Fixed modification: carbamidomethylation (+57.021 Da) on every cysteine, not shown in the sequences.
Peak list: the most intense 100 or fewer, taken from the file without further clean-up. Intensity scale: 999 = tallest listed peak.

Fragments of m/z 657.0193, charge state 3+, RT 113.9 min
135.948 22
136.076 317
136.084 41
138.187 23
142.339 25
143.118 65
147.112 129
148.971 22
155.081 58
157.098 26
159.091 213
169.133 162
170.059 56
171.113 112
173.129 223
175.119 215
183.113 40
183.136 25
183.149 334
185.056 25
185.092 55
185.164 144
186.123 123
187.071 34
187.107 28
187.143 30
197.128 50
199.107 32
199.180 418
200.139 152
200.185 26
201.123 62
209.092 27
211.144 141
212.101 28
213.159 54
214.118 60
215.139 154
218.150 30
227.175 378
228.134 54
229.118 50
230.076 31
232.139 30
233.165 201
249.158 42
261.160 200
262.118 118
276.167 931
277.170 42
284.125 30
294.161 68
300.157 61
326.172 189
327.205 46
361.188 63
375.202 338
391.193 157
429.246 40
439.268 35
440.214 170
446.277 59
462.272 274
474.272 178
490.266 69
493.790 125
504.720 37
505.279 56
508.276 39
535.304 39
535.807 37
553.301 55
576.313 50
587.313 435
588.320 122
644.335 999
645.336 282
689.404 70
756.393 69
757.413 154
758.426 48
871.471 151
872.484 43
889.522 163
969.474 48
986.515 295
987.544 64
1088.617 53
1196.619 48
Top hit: IFNVLGEPIDNLGPVDTR [0.99]
Error: +2.2 ppm
Matched intensity: 65%
Bonds covered: 12 of 17
Precursor neutral mass: 1968.036 Da
Order not shown by the fragments: I1-F2, L5-E7, P8-D10
Assignments: 175.119 is y1, 276.167 is y2, 391.193 is y3, 490.266 is y4, 587.313 is y5, 294.161 is y5(2+), 644.335 is y6, 757.413 is y7, 871.471 is y8, 1196.619 is y11, 261.160 is b2, 375.202 is b3, 474.272 is b4, 969.474 is y9-NH3, 756.393 is b7-NH3, 233.165 is a2, 446.277 is a4, 143.118 is LG-CO internal, 155.081 is GP internal, 169.133 is PV-CO internal, 171.113 is LG internal, 183.149 is PI-CO internal, 185.164 is VL-CO internal, 186.123 is NV-CO internal, 187.071 is GE internal, 197.128 is PV internal, 200.139 is NL-CO internal, 201.123 is ID-CO internal, 211.144 is PI internal, 213.159 is VL internal, 214.118 is NV internal, 228.134 is NL internal, 229.118 is ID internal, 230.076 is DN internal, 262.118 is FN internal, 284.125 is GEP internal, 300.157 is LGE internal, 326.172 is PID internal, 327.205 is NVL internal, 361.188 is FNV internal, 440.214 is PIDN internal, 553.301 is PIDNL internal, 277.170 is y2+i, 588.320 is y5+i, 645.336 is y6+i

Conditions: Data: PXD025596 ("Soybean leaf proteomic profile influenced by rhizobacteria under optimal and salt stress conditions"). This one is from Glycine max. Experimental condition: material: leaf; setting: growth chamber, vermiculite; time: 28 days after planting. enzyme=trypsin. Instrument | Q Exactive HF.